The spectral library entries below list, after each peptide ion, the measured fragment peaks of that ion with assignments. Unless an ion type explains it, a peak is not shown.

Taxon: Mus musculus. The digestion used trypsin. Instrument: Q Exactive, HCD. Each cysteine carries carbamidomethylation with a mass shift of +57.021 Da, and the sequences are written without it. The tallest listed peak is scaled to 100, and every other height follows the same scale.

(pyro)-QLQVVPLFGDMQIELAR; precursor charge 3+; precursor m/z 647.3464
175.12	25	y1
183.15	40	internal-PL-CO
197.13	21	a2
211.14	12	internal-PL
225.12	8	b2
242.15	7	internal-LQ
353.18	100	b3
424.26	22	a4
452.25	32	b4
488.28	25	y4
530.26	8	internal-PLFGD
601.37	31	y5
729.42	11	y6
860.47	22	y7
1032.51	29	y9
1179.58	43	y10
Estimated probability: 99%